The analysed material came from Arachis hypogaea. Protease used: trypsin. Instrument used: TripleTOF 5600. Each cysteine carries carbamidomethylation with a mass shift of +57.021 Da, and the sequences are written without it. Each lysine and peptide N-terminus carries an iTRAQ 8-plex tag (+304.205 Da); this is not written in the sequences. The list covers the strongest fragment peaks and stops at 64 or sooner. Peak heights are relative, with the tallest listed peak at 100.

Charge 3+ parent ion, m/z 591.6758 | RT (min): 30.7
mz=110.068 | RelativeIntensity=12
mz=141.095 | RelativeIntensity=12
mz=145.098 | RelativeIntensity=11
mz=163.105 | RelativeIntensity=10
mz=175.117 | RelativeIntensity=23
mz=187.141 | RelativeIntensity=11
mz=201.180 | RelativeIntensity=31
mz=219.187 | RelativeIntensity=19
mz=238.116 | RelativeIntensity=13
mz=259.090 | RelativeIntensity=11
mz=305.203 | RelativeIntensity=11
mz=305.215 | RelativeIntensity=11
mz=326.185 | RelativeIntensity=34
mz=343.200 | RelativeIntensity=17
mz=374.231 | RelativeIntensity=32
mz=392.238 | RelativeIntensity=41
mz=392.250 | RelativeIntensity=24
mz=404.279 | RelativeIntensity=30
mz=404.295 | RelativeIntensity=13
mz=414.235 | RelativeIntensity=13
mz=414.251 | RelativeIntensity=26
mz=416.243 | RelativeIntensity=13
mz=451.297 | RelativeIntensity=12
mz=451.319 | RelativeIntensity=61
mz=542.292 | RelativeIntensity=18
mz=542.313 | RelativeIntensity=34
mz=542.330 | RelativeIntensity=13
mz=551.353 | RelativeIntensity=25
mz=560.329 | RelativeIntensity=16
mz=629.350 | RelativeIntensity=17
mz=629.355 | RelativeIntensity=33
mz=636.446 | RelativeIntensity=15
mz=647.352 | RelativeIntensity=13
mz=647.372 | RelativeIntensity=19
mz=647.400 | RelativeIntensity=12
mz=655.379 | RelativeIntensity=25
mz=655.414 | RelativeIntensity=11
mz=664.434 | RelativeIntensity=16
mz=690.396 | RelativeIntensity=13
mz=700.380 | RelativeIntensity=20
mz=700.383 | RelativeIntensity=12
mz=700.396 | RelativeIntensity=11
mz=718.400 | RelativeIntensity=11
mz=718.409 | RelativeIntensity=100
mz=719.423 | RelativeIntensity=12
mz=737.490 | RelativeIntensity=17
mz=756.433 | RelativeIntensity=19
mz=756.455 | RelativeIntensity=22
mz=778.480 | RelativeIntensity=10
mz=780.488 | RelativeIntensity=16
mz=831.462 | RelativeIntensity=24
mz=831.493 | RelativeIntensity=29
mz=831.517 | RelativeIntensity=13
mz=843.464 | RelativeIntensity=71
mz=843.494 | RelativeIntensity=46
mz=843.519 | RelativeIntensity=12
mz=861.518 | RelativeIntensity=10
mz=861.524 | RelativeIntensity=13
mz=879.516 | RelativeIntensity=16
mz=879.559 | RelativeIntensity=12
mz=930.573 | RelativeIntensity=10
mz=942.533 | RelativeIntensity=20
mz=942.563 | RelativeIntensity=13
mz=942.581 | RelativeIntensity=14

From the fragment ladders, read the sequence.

From precursor m/z 591.6758 and charge 3+, the neutral mass comes to 1772.006 Da.

For the y series, read from the C-terminus and start from water plus a proton (19.018):
y1 175.117: +156.099 = R
y 414.251: +239.134 = an unread stretch
y 542.313: +128.062 = Q
y 655.379: +113.066 = L/I
y 756.433: +101.054 = T
y 843.464: +87.031 = S
y 942.533: +99.069 = V
MH+ - last y ion: 830.48 = an unread stretch

Start at 1.007 (a proton) and follow the b series from the N-terminus:
b1 392.250: +391.243 = S with the terminal +304.21
b3 560.329: +168.079 = a gap consistent with A + P
b4 647.372: +87.043 = S
b5 718.400: +71.028 = A
b6 831.493: +113.093 = L/I
b7 930.573: +99.080 = V

These singly charged ions give only part of the sequence: S[168.079 Da]SALVSTLQ[239.134 Da]R. Read L as L or I.

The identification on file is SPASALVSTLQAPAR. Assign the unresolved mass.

The gap of 168.079 is PA, calculated 168.090.
The gap of 239.134 is APA, calculated 239.127.
Total: 1772.010 Da calculated, 1772.006 Da from the precursor.

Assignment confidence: 99%
Fragment ions:
175.117 y1+
326.185 y3-NH3+
392.250 b1+
414.235 internal TLQA
414.251 y4+
542.313 y5+
542.330 b3-H2O+
560.329 b3+
629.355 b4-H2O+
647.372 b4+
655.379 y6+
700.396 b5-H2O+
718.400 b5+
756.433 y7+
831.493 b6+
843.464 y8+
930.573 b7+
942.533 y9+